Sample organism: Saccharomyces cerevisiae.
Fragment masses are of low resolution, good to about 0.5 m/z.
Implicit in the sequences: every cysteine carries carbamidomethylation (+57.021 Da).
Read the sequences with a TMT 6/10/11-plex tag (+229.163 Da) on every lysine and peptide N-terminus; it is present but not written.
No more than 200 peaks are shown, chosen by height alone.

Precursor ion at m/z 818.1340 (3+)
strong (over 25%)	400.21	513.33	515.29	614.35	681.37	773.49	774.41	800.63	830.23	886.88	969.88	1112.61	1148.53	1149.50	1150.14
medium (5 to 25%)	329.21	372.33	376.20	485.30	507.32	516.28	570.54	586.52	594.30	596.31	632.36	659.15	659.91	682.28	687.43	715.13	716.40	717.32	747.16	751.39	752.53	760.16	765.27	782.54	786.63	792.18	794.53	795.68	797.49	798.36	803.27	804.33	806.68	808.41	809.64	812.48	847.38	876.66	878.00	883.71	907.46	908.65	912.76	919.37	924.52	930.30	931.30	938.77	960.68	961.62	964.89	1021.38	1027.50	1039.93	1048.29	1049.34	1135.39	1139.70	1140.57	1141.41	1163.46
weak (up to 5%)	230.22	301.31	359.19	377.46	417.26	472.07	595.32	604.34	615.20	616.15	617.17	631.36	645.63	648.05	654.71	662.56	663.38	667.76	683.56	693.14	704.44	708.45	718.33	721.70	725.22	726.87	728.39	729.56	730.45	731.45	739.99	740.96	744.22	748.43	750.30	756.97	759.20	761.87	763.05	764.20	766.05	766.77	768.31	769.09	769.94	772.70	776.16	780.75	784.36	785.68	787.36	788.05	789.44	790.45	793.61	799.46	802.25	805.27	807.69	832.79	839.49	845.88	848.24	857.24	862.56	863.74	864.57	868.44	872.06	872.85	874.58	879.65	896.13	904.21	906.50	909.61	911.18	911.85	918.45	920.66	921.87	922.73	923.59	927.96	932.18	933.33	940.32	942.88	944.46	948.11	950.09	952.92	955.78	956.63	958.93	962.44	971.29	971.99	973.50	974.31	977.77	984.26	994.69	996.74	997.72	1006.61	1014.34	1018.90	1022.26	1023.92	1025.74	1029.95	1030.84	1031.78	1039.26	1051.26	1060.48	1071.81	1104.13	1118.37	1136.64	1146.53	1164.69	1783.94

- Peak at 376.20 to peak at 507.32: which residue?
  For a gap of 131.12, the match is methionine (M), with residue mass 131.04.

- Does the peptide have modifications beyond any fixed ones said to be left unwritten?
  No, none.

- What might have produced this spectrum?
  GLDTACIKNNLLSSMK (prob. 99%)

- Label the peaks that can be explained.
  376.20  y1
400.21  b2
507.32  y2
515.29  b3
516.28  b3 13C
594.30  y3
595.32  y3 13C
681.37  y4
682.28  y4 13C
687.43  b5
716.40  b9 2+
747.16  y9 2+
773.49  b10 2+
794.53  y5
795.68  y5 13C
803.27  y10 2+
812.48  p-H2O 3+
830.23  b11 2+
847.38  b6
848.24  b6 13C
883.71  y11 2+
886.88  b12 2+
907.46  y6
919.37  y12 2+
930.30  b13 2+
960.68  b7 or y13-H2O 2+
969.88  y13 2+
1027.50  y14 2+

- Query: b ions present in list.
  b2, b3, b5, b6, b9, b10, b11, b12 and b13.